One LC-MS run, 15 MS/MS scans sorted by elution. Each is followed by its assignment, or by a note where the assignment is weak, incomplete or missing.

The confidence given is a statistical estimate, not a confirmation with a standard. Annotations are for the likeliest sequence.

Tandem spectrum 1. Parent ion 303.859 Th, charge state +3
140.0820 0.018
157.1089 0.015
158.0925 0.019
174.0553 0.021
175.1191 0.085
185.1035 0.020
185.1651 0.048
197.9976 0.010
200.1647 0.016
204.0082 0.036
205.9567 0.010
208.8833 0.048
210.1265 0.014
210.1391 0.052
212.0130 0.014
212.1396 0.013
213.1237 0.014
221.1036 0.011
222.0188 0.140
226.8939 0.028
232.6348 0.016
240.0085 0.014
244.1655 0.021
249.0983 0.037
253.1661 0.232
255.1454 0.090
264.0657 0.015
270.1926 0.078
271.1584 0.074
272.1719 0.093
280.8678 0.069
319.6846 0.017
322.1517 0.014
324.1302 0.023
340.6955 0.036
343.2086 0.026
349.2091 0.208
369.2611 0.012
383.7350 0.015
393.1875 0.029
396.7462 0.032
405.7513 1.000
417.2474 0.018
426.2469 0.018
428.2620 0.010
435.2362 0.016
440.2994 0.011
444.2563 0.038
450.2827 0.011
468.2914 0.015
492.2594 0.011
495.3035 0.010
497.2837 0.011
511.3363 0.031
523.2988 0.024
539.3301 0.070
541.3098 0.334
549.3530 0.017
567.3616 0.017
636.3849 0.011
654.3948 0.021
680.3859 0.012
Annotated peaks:
mz,ion
405.7513,y7++
541.3098,y5
349.2091,y6++
272.1719,y2
255.1454,y2-NH3
175.1191,y1
270.1926,internal LR
271.1584,y5++
185.1651,a2
444.2563,y4
340.6955,y6-NH3++
396.7462,y7-H2O++
343.2086,y3
523.2988,y5-H2O
158.0925,y1-NH3
426.2469,y4-H2O
567.3616,b5
549.3530,b5-H2O
157.1089,y1-H2O
468.2914,internal LRPT
369.2611,b3
680.3859,y6-NH3
Proposed peptide: VLRPTAPR (prob. 0.99)
Share of listed intensity explained: 66%
Cleavages seen: 7 of 7
Observed mass: 908.555 Da

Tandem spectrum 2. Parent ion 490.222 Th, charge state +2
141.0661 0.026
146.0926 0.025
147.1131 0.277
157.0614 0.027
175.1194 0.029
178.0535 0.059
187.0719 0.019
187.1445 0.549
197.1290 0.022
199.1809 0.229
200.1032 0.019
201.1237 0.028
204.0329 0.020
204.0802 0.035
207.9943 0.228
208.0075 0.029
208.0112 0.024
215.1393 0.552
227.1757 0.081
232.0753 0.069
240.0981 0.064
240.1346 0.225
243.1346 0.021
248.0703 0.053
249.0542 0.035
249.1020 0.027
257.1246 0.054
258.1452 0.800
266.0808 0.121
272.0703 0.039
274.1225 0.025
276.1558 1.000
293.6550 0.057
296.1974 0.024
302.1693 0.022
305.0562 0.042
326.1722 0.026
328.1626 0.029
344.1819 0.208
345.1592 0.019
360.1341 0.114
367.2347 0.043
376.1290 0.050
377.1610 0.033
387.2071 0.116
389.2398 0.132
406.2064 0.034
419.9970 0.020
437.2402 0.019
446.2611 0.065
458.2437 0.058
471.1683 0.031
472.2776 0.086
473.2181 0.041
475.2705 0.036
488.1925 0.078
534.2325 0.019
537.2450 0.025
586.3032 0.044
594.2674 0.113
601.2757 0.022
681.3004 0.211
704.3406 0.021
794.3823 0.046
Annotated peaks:
mz,ion
199.1809,a2
266.0808,y2
387.2071,b3
227.1757,b2
458.2437,b4
248.0703,y2-H2O
376.1290,y3-H2O
586.3032,b5
Proposed peptide: IIC(+57.02)AQQC(+57.02)S (prob. 0.70); or other (prob. 0.30)
Observed mass: 978.429 Da

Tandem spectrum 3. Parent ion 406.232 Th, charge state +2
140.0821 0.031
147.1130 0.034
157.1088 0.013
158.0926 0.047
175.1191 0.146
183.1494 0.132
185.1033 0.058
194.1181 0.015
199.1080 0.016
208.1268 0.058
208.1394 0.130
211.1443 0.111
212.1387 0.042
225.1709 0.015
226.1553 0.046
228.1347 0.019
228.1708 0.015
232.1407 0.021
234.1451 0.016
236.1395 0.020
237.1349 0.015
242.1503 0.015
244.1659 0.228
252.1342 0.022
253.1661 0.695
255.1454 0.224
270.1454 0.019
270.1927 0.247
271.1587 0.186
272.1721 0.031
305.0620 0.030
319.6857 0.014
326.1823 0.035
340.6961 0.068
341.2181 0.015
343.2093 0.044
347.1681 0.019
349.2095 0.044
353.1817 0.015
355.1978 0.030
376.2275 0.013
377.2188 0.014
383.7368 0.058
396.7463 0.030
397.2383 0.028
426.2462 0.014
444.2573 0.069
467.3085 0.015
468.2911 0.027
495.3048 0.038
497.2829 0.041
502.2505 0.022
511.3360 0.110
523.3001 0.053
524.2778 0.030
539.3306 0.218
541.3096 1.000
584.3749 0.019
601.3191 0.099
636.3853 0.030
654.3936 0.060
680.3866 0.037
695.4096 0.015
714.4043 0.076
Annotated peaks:
mz,ion
244.1659,y2
183.1494,a2
211.1443,b2
601.3191,y5
714.4043,y6
226.1553,y2-H2O
147.1130,y1
355.1978,y3-H2O
502.2505,y4
Proposed peptide: PLVEEPK (prob. 0.80); or other (prob. 0.20)
Observed mass: 810.449 Da

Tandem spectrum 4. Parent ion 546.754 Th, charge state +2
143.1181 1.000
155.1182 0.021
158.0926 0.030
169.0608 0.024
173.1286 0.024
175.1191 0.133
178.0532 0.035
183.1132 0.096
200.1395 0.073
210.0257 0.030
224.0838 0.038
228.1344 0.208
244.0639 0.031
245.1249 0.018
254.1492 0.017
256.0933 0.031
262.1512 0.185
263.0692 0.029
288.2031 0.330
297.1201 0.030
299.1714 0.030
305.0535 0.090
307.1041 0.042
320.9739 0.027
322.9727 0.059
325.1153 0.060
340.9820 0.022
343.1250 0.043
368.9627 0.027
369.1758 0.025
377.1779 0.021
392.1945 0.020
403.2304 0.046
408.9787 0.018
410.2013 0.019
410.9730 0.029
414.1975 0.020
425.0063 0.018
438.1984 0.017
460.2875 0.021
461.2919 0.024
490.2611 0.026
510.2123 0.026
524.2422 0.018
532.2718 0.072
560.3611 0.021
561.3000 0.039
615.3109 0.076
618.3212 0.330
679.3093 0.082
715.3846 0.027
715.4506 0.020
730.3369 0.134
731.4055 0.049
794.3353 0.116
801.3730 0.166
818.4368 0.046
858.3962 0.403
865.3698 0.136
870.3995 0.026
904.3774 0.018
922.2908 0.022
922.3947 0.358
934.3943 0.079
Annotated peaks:
mz,ion
143.1181,a1
858.3962,y8-CH4SO
922.3947,y8
288.2031,y2
228.1344,b2
801.3730,y7-CH4SO
865.3698,y7
730.3369,y6-CH4SO
175.1191,y1
794.3353,y6
679.3093,y5
615.3109,y5-CH4SO
200.1395,a2
532.2718,y4
403.2304,y3
299.1714,b3
158.0926,y1-NH3
263.0692,internal DM(+15.99)
414.1975,b4
904.3774,y8-H2O
Proposed peptide: (+57.02)-LGADM(+15.99)EDLR (prob. 0.80); or other (prob. 0.20)
Observed mass: 1091.493 Da

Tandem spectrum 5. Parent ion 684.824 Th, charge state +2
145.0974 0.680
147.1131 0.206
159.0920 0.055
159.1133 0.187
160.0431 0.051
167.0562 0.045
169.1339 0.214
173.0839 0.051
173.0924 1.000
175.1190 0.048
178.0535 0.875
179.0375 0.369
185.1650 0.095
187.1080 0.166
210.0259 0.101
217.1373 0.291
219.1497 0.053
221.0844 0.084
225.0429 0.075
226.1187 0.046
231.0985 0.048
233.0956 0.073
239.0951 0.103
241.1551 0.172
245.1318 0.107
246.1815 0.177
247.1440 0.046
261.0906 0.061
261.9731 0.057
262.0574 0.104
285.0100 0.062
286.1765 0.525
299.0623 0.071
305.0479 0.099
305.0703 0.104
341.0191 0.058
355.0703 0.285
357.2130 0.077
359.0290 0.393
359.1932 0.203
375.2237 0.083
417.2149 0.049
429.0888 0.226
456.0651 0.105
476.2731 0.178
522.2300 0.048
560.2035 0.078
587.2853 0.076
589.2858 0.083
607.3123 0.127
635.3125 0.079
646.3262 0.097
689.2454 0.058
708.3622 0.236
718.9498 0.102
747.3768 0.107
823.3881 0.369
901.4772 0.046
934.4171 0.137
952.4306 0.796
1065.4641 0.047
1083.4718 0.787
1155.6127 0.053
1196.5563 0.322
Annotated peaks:
mz,ion
173.0924,b2
952.4306,y8
1083.4718,y9
145.0974,a2
286.1765,b3
823.3881,y7
1196.5563,y10
217.1373,internal LM-CO
708.3622,y6
147.1131,y1
476.2731,y4
246.1815,y2
934.4171,y8-H2O
607.3123,y5
245.1318,internal LM
375.2237,y3
357.2130,y3-H2O
233.0956,internal TM
261.0906,internal ME
417.2149,b4
231.0985,internal TE
1065.4641,y9-H2O
Proposed peptide: TALMEDTMTEVK (prob. 0.99)
Share of listed intensity explained: 54%
Cleavages seen: 10 of 11
Observed mass: 1367.633 Da

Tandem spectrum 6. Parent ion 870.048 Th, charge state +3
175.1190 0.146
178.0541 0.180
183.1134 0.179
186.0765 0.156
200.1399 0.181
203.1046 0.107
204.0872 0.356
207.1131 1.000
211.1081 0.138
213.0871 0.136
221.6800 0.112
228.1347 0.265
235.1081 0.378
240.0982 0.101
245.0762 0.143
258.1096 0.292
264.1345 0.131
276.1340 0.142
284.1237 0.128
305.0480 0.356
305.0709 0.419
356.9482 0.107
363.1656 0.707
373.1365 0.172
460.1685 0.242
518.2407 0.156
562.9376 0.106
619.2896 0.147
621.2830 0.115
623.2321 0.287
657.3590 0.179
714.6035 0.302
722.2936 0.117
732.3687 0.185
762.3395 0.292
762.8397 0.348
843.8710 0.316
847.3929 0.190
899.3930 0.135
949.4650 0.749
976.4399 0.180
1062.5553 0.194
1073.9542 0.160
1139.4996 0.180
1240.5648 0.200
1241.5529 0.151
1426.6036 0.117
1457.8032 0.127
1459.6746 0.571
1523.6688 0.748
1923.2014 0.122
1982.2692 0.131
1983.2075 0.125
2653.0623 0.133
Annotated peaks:
mz,ion
207.1131,a2
1523.6688,y13
363.1656,b3
1459.6746,y13-CH4SO
235.1081,b2
762.8397,y13++ isotope
843.8710,y14++
762.3395,y13++
460.1685,internal SDEQ
1240.5648,y10
847.3929,y7
732.3687,y6
976.4399,y8
1139.4996,y9
373.1365,internal DEQ
518.2407,y4
619.2896,y5
899.3930,y15-NH3++
284.1237,internal PDA
1426.6036,y12
Proposed peptide: SFQVSDEQYPDATYEDLTSHM(+15.99)K as its M+1 isotope (prob. 0.95)
Share of listed intensity explained: 49%
Cleavages seen: 12 of 21
Observed mass: 2607.122 Da (M+1 peak)

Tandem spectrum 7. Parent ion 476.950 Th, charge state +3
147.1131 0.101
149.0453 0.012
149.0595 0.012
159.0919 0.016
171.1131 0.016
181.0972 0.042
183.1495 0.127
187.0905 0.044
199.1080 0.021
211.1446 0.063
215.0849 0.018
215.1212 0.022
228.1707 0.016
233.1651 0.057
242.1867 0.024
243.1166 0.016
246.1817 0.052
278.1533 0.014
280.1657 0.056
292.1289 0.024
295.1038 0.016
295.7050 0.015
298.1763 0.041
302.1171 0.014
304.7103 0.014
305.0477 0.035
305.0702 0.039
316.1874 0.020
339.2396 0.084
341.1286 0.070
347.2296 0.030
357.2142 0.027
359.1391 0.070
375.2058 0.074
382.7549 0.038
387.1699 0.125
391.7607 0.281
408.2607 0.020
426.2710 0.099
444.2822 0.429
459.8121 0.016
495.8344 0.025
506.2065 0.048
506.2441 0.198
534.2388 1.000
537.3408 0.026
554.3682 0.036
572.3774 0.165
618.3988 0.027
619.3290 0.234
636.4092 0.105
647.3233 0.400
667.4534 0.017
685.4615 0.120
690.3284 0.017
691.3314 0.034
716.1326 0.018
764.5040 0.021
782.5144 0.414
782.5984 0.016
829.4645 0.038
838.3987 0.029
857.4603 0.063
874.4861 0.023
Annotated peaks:
mz,ion
534.2388,b5
444.2822,y4
782.5144,y7
647.3233,b6
391.7607,y7++
619.3290,a6
506.2441,a5
572.3774,y5
183.1495,internal IP-CO
387.1699,b4
685.4615,y6
636.4092,internal PLKPTV
147.1131,y1
426.2710,y4-H2O
339.2396,internal PLK
857.4603,b8
211.1446,internal IP
280.1657,internal PTV-H2O
246.1817,y2
181.0972,internal PT-H2O
298.1763,internal PTV
382.7549,y7-H2O++
829.4645,a8
554.3682,y5-H2O
347.2296,y3
537.3408,internal PLKPT
242.1867,internal LK
199.1080,internal PT
764.5040,y7-H2O
667.4534,y6-H2O
243.1166,b2-H2O
228.1707,y2-H2O
171.1131,internal PT-CO
Proposed peptide: M(+15.99)LS(-18.01)GFIPLKPTVK (prob. 0.75); or other (prob. 0.25)
Observed mass: 1427.828 Da

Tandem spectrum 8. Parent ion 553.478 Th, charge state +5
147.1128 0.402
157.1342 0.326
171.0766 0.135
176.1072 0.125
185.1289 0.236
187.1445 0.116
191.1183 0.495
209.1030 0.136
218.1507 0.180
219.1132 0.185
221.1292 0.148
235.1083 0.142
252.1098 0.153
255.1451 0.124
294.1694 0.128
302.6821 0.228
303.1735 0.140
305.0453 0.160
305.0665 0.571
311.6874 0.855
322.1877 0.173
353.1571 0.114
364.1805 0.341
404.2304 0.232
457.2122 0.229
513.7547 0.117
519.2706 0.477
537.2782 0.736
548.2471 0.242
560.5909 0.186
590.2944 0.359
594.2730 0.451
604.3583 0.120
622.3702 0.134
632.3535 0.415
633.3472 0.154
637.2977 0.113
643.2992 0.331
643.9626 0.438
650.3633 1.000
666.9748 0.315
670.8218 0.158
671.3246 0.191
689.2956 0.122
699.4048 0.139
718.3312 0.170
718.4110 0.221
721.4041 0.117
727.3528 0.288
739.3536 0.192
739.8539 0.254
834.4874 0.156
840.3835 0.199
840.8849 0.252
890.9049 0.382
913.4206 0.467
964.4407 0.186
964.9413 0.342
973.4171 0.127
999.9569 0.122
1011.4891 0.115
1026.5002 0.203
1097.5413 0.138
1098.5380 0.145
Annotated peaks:
mz,ion
650.3633,b6
537.2782,b5
191.1183,internal AF-CO
519.2706,b5-H2O
913.4206,y8
594.2730,y16+++
632.3535,b6-H2O
147.1128,y1
890.9049,y16++
590.2944,y5
964.9413,y17++ isotope
364.1805,y6++
643.2992,y17+++
157.1342,a2
666.9748,y18+++
727.3528,y6
739.8539,y13++ isotope
840.8849,y15++ isotope
185.1289,b2
404.2304,y3
457.2122,y8++
1026.5002,y9
840.3835,y15++
739.3536,y13++
671.3246,y12++ isotope
964.4407,y17++
560.5909,y15+++
219.1132,internal AF
218.1507,y2
322.1877,b3
670.8218,y12++
834.4874,b8
252.1098,internal HN
1098.5380,y10 isotope
1097.5413,y10
209.1030,internal AH
622.3702,a6
999.9569,y18++
513.7547,y9++
353.1571,internal HNT
Proposed peptide: LAHNTIIAFTSDHGWALGEHGEWAK as its M+2 isotope (prob. 0.99)
Share of listed intensity explained: 70%
Cleavages seen: 18 of 24
Observed mass: 2762.354 Da (M+2 peak)

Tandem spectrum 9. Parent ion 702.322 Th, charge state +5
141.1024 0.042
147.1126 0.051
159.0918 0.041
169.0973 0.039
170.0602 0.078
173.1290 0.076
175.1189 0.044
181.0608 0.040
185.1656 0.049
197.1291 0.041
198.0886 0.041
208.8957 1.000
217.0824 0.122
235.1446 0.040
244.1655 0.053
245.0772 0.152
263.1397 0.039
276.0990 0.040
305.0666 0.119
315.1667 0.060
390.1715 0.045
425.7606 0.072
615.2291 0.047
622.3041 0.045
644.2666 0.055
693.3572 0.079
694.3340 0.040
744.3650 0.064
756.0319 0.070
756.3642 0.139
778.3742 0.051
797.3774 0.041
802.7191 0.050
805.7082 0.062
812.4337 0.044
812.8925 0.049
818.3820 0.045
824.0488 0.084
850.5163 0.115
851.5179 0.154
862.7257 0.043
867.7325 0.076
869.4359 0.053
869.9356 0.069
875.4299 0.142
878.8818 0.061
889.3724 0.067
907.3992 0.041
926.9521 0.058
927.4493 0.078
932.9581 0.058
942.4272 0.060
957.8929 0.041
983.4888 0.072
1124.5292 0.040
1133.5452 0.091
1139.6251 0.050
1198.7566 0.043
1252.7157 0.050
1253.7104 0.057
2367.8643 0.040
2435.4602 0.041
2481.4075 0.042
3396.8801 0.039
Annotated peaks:
mz,ion
245.0772,b2
756.3642,y19+++ isotope
217.0824,a2
1133.5452,y19++
824.0488,y21+++
927.4493,y15++ isotope
867.7325,y22+++
983.4888,y16++
756.0319,y19+++
869.9356,y14++ isotope
889.3724,b7-NH3
744.3650,y12++
926.9521,y15++
644.2666,b5
869.4359,y14++
147.1126,y1
812.8925,y13++
159.0918,Imm-W
1124.5292,y19-H2O++
Proposed peptide: DEVNWYVMGM(+15.99)GNEIDLHTVHFHGHSFQYK as its M+1 isotope (prob. 0.50); or DEVNWYVM(+15.99)GMGNEIDLHTVHFHGHSFQYK as its M+1 isotope (prob. 0.40)
Observed mass: 3506.574 Da (M+1 peak)

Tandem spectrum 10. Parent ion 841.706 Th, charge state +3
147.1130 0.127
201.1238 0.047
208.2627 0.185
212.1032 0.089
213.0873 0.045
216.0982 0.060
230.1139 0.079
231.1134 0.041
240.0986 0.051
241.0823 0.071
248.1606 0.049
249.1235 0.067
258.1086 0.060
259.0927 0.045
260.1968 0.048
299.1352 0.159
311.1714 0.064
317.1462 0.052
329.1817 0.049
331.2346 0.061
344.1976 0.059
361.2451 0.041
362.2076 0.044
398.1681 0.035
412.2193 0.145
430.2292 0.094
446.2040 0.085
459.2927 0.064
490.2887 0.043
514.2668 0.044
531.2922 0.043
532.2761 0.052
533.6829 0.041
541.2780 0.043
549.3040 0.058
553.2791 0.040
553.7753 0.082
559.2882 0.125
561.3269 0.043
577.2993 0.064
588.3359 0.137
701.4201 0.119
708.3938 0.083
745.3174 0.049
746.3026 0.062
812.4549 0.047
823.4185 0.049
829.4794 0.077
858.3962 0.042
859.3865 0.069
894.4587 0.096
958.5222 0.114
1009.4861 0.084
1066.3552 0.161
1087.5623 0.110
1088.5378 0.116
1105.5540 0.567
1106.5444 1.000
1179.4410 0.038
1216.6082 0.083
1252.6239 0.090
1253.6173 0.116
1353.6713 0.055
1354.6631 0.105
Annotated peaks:
mz,ion
1066.3552,b10
588.3359,y5
147.1130,y1
701.4201,y6
958.5222,y8
1087.5623,y9
1216.6082,y10
829.4794,y7
459.2927,y4
331.2346,y3
549.3040,b6-H2O
260.1968,y2
812.4549,y7-NH3
1179.4410,b11
Proposed peptide: VPSPVSSEDDLQEEEQLEQAIK + an iron(III) ion in place of three protons (+52.911 Da) (site open) (prob. 0.90)
Observed mass: 2522.096 Da

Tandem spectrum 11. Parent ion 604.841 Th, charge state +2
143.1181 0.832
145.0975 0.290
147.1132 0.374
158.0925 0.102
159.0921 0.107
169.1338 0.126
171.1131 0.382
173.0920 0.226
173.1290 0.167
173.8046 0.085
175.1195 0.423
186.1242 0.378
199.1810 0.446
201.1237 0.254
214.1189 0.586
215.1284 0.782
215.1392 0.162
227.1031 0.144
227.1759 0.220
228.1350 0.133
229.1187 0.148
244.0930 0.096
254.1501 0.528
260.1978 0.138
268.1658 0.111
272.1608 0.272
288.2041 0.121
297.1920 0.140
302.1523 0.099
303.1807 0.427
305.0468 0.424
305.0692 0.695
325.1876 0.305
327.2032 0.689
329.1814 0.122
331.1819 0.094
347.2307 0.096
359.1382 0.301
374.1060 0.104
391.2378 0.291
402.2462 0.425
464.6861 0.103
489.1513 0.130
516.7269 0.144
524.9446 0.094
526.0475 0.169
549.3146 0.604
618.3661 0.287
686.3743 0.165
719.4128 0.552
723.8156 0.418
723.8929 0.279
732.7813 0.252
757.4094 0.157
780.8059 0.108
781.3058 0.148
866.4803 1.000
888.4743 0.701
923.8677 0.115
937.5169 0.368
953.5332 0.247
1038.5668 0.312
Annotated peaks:
mz,ion
866.4803,y7
143.1181,a2
719.4128,y6
254.1501,b3-H2O
171.1131,b2
147.1132,y1
937.5169,y8
1038.5668,y9
325.1876,b4-H2O
391.2378,y3
618.3661,y5
272.1608,b3
260.1978,y2
329.1814,internal TNL
Proposed peptide: GLTAFTNLMIK (prob. 0.99)
Share of listed intensity explained: 32%
Cleavages seen: 8 of 10
Observed mass: 1207.667 Da

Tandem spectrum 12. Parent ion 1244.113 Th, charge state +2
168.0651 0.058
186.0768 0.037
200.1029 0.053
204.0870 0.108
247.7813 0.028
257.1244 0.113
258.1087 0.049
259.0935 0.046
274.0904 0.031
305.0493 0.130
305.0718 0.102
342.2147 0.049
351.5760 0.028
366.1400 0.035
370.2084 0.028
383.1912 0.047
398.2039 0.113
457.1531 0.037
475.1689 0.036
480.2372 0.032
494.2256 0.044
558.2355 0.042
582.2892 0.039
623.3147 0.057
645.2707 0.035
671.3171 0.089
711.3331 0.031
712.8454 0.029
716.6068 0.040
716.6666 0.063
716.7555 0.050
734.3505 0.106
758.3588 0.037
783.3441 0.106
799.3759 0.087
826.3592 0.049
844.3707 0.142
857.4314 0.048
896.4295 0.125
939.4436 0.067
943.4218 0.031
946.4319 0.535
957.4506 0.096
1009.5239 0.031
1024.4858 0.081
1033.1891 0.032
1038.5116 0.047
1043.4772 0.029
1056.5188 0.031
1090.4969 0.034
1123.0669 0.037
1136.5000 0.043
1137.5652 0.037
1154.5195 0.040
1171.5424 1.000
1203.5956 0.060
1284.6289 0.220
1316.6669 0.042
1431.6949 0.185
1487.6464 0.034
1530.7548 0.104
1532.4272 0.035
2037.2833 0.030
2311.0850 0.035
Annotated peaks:
mz,ion
1171.5424,y9
946.4319,y7
1284.6289,y10
1431.6949,y11
844.3707,b8
257.1244,b3
398.2039,internal PDK(+57.02)
783.3441,internal PQPDK(+57.02)C(+57.02)
734.3505,y5
1530.7548,y12
957.4506,b9
671.3171,internal PDK(+57.02)C(+57.02)I
799.3759,internal PDK(+57.02)C(+57.02)IQ
939.4436,b9-H2O
1203.5956,b11
623.3147,internal PQPDK(+57.02)
200.1029,b2
258.1087,y2-H2O
826.3592,b8-H2O
342.2147,a4
1038.5116,b10-H2O
259.0935,y2-NH3
558.2355,internal PDK(+57.02)C(+57.02)
1316.6669,b12
1154.5195,y9-NH3
582.2892,b6-H2O
475.1689,internal TEED
711.3331,b7-H2O
1056.5188,b10
370.2084,b4
Proposed peptide: AQGLTEEDIVFLPQPDK(+57.02)C(+57.02)IQE (prob. 0.75); or other (prob. 0.25)
Observed mass: 2486.211 Da

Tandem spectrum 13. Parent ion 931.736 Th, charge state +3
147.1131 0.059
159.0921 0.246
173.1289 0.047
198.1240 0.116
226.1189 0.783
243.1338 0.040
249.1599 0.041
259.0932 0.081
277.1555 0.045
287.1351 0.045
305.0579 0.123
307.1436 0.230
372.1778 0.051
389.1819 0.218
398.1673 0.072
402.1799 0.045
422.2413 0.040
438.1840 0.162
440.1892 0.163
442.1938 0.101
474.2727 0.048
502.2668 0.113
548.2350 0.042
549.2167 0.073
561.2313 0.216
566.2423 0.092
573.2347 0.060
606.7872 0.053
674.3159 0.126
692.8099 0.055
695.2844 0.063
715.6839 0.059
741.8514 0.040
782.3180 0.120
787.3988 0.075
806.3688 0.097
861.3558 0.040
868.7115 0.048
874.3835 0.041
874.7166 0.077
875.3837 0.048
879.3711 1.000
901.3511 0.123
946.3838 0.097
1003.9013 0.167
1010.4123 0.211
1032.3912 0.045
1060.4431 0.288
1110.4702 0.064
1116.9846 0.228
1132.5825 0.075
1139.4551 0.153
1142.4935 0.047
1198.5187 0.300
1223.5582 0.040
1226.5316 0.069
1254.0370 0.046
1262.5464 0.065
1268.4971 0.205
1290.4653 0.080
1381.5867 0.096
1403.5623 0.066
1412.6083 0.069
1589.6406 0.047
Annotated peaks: no ion series assigned
Proposed peptide: no peptide assigned
Observed mass: 2792.186 Da

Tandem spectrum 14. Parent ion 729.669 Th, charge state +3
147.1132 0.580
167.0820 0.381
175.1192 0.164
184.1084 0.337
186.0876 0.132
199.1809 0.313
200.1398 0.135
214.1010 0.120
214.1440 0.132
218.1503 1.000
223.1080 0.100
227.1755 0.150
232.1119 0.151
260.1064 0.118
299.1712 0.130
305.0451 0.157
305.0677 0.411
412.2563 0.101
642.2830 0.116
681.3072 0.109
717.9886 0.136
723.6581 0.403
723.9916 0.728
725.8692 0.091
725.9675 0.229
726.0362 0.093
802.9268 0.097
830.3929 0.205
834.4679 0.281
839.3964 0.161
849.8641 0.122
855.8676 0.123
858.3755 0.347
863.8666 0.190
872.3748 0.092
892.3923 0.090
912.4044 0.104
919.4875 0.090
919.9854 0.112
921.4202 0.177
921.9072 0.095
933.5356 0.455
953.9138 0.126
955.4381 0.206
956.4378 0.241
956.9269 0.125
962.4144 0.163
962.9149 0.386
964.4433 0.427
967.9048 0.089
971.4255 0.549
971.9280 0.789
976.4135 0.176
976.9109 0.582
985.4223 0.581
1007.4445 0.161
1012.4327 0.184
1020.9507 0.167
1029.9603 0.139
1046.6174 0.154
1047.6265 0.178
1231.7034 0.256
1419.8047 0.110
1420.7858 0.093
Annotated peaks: no ion series assigned
Proposed peptide: unknown
Observed mass: 2185.985 Da

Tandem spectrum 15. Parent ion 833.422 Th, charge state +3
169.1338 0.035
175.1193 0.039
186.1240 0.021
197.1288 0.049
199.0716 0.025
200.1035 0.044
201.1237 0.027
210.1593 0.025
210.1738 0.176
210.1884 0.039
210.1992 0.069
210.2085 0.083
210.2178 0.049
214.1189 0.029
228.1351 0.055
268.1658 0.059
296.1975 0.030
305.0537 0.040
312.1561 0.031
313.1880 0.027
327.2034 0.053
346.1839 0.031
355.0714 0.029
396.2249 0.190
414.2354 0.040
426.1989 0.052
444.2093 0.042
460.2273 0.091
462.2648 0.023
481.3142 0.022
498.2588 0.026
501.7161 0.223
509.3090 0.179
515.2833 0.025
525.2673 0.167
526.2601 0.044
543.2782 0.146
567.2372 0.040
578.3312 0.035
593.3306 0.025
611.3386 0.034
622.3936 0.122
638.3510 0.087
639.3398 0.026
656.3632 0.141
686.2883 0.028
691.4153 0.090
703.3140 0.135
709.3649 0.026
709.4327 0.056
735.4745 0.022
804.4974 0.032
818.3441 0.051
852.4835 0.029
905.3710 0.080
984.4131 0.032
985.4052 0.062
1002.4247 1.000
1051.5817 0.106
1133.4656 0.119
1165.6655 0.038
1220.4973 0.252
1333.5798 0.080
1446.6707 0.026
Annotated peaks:
mz,ion
1002.4247,y9
1220.4973,y11
501.7161,y9++
396.2249,internal PVAQ
509.3090,internal PVAQL
525.2673,b5-H2O
543.2782,b5
656.3632,b6
703.3140,y6
622.3936,internal PVAQLL
1133.4656,y10
1051.5817,b10
460.2273,y4
638.3510,b6-H2O
1333.5798,y12
905.3710,y8
985.4052,y9-NH3
268.1658,internal PVA
228.1351,internal LN
327.2034,internal LNV
426.1989,b4-H2O
818.3441,y7
197.1288,internal PV
200.1035,internal AQ
444.2093,b4
567.2372,y10++
414.2354,internal SLNV
175.1193,y1
169.1338,internal PV-CO
984.4131,y9-H2O
346.1839,y3
312.1561,b3-H2O
214.1189,internal NV
852.4835,b8
686.2883,y6-NH3
201.1237,internal SL
313.1880,internal AQL
1446.6707,y13
639.3398,b6-NH3
515.2833,a5
199.0716,b2-H2O
186.1240,internal NV-CO
Proposed peptide: ESLNVIPVAQLLSMPSDQDNNGR as its M+1 isotope (prob. 0.99)
Share of listed intensity explained: 80%
Cleavages seen: 15 of 22
Observed mass: 2497.244 Da (M+1 peak)

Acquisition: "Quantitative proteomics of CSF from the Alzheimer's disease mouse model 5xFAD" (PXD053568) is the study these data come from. The sample was prepared from Mus musculus. Experimental condition: material: cerebrospinal fluid. For digestion, trypsin was used. How were the spectra acquired? On Q Exactive HF, using HCD.